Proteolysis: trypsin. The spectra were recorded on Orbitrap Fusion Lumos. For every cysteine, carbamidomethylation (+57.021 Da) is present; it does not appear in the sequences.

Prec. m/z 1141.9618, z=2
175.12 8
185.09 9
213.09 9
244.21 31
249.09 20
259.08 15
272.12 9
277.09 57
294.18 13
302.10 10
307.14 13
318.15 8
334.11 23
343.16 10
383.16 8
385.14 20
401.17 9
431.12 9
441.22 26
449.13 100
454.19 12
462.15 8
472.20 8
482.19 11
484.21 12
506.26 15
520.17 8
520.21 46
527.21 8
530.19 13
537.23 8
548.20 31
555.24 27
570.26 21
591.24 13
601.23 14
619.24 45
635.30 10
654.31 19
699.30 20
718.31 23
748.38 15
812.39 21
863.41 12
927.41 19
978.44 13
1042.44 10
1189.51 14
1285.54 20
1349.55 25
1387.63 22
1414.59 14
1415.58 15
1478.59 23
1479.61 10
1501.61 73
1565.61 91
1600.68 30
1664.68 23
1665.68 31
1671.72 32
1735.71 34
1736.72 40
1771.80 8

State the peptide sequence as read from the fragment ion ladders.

The precursor, m/z 1141.9618 with charge state 2+, has neutral mass 2281.909 Da.

y ions, from the C-terminus, starting at water plus a proton (19.018):
y2 294.18: +275.16 = possibly F + K (order not shown)
y3 441.22: +147.04 = M(+15.99)
y4 570.26: +129.04 = E
y5 699.30: +129.04 = E
y6 812.39: +113.09 = L/I
y7 927.41: +115.02 = D
y8 1042.44: +115.03 = D
y9 1189.51: +147.07 = F
y10 1349.55: +160.04 = C(+57.02)
y11 1478.59: +129.04 = E
y12 1565.61: +87.02 = S
y13 1664.68: +99.07 = V
y14 1735.71: +71.03 = A
Remaining mass between the last y ion and MH+: 547.21 = an unresolved gap

b ions: N-terminus first, starting mass one proton (1.007):
b2 277.09: +276.08 = possibly E + M(+15.99) (order not shown)
b3 334.11: +57.02 = G
b4 449.13: +115.02 = D
b5 548.20: +99.07 = V
b6 619.24: +71.04 = A
b7 718.31: +99.07 = V

So far the sequence reads [276.08 Da]GDVAVSECFDDLEEM(ox)[275.16 Da], with masses in place of the unread parts. Each L may be isoleucine.

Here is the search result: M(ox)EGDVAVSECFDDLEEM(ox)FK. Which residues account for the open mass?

M(ox)E weighs 276.078, for the gap of 276.08.
FK weighs 275.163, for the gap of 275.16.
Whole peptide: calculated 2281.907 Da, measured 2281.909.

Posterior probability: 0.99
Ions assigned:
  213.09 b2-CH4SO
  249.09 a2
  259.08 b2-H2O
  272.12 int GDV
  277.09 b2
  294.18 y2
  302.10 int EGD
  334.11 b3
  343.16 int GDVA
  385.14 b4-CH4SO
  401.17 int EGDV
  431.12 b4-H2O
  441.22 y3
  449.13 b4
  484.21 b5-CH4SO
  506.26 y4-CH4SO
  520.21 a5
  530.19 b5-H2O
  548.20 b5
  555.24 b6-CH4SO
  570.26 y4
  591.24 a6
  601.23 b6-H2O
  619.24 b6
  635.30 y5-CH4SO
  654.31 b7-CH4SO
  699.30 y5
  718.31 b7
  748.38 y6-CH4SO
  812.39 y6
  863.41 y7-CH4SO
  927.41 y7
  978.44 y8-CH4SO
  1042.44 y8
  1189.51 y9
  1285.54 y10-CH4SO
  1349.55 y10
  1414.59 y11-CH4SO
  1478.59 y11
  1501.61 y12-CH4SO
  1565.61 y12
  1600.68 y13-CH4SO
  1664.68 y13
  1665.68 y13 M+1
  1671.72 y14-CH4SO
  1735.71 y14
  1736.72 y14 M+1